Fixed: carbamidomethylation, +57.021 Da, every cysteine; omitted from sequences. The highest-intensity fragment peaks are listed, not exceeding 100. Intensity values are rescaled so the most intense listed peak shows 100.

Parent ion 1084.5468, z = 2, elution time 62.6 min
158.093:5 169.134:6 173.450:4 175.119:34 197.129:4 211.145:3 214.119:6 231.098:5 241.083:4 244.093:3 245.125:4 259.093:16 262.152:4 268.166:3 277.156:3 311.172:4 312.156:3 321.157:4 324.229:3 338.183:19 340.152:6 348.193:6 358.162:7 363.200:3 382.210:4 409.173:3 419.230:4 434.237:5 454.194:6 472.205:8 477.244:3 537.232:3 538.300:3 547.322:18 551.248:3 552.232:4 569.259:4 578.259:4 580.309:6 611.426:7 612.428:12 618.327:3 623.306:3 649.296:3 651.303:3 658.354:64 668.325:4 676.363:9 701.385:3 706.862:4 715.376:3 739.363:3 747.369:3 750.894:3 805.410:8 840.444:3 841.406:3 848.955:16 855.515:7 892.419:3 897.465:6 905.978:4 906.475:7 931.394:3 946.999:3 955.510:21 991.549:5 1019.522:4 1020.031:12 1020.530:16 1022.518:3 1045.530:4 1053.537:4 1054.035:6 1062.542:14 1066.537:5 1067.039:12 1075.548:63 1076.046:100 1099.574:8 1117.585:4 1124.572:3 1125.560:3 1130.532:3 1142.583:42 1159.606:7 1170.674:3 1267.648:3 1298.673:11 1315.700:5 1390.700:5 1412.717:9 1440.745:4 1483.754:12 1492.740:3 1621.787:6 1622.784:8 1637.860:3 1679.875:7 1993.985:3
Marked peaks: 175.119 -> y1+ | 262.152 -> y2+ | 363.200 -> y3+ | 434.237 -> y4+ | 547.322 -> y5+ | 676.363 -> y6+ | 805.410 -> y7+ | 1159.606 -> y10+ | 580.309 -> y10++ | 1315.700 -> y12+ | 658.354 -> y12++ | 715.376 -> y13++ | 750.894 -> y14++ | 848.955 -> y16++ | 905.978 -> y17++ | 955.510 -> y18++ | 1020.031 -> y19++ | 259.093 -> b2+ | 358.162 -> b3+ | 472.205 -> b4+ | 569.259 -> b5+ | 668.325 -> b6+ | 739.363 -> b7+ | 1492.740 -> b14+ | 1621.787 -> b15+ | 1993.985 -> b19+ | 158.093 -> y1-NH3+ | 245.125 -> y2-NH3+ | 1045.530 -> y9-NH3+ | 1142.583 -> y10-NH3+ | 1298.673 -> y12-NH3+ | 1412.717 -> y13-NH3+ | 706.862 -> y13-NH3++ | 1483.754 -> y14-NH3+ | 1679.875 -> y16-NH3+ | 840.444 -> y16-NH3++ | 897.465 -> y17-NH3++ | 946.999 -> y18-NH3++ | 241.083 -> b2-H2O+ | 340.152 -> b3-H2O+ | 454.194 -> b4-H2O+ | 551.248 -> b5-H2O+ | 552.232 -> b5-NH3+ | 651.303 -> b6-NH3+ | 892.419 -> b9-H2O+ | 231.098 -> a2+ | 1075.548 -> p-H2O++ | 1076.046 -> p-NH3++ | 169.134 -> internal PV-CO | 197.129 -> internal PV | 214.119 -> internal VN | 268.166 -> internal PVA | 311.172 -> internal VNP | 382.210 -> internal NPVA | 538.300 -> internal PVANGV | 906.475 -> y17++ M+1 | 1020.530 -> y19++ M+1 | 1622.784 -> b15+ M+1
Matches:
  EEVNPVANGVPTREEIATSR: high, 99%
PTMs: none
Elemental formula: C90H150N28O34
Precursor error: -3.6 ppm
Matched intensity: 76%
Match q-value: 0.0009
Observed mass: 2167.079 Da
Peptide ends: one end was not made by the enzyme

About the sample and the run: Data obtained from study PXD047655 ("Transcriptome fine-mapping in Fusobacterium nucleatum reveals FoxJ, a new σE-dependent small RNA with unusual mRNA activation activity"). Organism of origin: Fusobacterium nucleatum subsp. nucleatum ATCC 23726. Protein digestion was performed with trypsin. Setup: Orbitrap Fusion, HCD.